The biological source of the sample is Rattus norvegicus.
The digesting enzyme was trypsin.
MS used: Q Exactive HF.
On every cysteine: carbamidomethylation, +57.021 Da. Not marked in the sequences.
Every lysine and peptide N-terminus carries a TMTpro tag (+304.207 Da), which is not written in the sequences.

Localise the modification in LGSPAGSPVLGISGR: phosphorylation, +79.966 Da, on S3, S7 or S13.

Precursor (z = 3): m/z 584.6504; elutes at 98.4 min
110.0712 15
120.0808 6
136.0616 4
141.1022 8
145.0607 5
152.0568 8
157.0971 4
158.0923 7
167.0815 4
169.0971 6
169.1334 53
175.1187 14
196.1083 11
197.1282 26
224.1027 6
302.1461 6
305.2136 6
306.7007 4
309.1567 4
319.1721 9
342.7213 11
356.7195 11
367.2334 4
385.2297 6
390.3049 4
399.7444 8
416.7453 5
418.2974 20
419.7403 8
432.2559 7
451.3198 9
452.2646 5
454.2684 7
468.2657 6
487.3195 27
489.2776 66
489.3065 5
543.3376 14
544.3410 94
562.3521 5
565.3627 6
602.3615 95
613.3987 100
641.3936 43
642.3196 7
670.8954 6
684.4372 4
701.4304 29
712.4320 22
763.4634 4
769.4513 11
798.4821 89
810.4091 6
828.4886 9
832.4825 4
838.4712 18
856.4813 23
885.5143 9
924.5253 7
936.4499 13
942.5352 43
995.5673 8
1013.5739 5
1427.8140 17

The modification is on S3: LGS[Phospho]PAGSPVLGISGR. It is S3, and not S7, that fits b3 at 642.3196, y9 at 885.5143 and y10 at 942.5352. Modification at S3 explains y5 at 489.2776, y6 at 602.3615 and y8 at 798.4821; modification at S13 does not.

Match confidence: high, 98%
Ion assignments: 175.1187: y1, 319.1721: y3, 432.2559: y4, 489.2776: y5, 602.3615: y6, 701.4304: y7, 798.4821: y8, 399.7444: y8++, 885.5143: y9, 942.5352: y10, 1013.5739: y11, 418.2974: b1, 642.3196: b3, 810.4091: b5, 158.0923: y1-NH3, 302.1461: y3-NH3, 924.5253: y10-H2O, 995.5673: y11-H2O, 544.3410: b3-H3PO4, 641.3936: b4-H3PO4, 712.4320: b5-H3PO4, 769.4513: b6-H3PO4, 856.4813: b7-H3PO4, 936.4499: b7-H2O, 390.3049: a1, 141.1022: internal PA-CO, 145.0607: internal GS, 169.0971: internal PA, 169.1334: internal PV-CO, 197.1282: internal PV, 367.2334: internal PVLG, 305.2136: cleaved tag